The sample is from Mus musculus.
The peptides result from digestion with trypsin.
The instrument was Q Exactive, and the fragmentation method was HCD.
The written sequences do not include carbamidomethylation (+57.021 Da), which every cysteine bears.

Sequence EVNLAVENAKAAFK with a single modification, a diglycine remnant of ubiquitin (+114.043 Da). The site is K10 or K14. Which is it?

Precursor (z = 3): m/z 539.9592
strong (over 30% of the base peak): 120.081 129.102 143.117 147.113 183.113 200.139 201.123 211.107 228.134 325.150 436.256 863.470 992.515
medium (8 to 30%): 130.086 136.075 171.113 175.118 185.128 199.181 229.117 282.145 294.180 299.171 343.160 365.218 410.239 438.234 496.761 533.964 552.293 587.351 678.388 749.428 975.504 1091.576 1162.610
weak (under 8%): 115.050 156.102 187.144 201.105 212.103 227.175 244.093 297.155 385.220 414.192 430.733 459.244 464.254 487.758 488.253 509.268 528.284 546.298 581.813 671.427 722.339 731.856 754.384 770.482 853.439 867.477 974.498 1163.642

The site turns out to be K10: EVNLAVENAK[+114.0429]AAFK. Agreement with y1 at 147.113, y3(2+) at 183.113 and y4 at 436.256 is found for K10 but not for K14.

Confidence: confident
Fragment ions: 201.123 a2 | 325.150 b3-H2O | 183.113 y3(2+) | 992.515 y8 | 200.139 int NL-CO | 863.470 y7 | 143.117 int AV-CO | 436.256 y4 | 120.081 immonium F | 228.134 int NL | 211.107 b2-H2O | 129.102 y1-H2O | 147.113 y1 | 171.113 int AV | 294.180 y2 | 229.117 b2 | 678.388 y5 | 749.428 y6 | 299.171 int NLA | 365.218 y3 | 1091.576 y9 | 1162.610 y10 | 343.160 b3 | 130.086 y1-NH3 | 438.234 b4-H2O | 185.128 int LA | 496.761 y8(2+) | 581.813 y10(2+) | 487.758 y8-H2O(2+) | 509.268 b5-H2O | 546.298 y9(2+) | 244.093 int EN | 974.498 y8-H2O | 385.220 int AK[+114.0429]A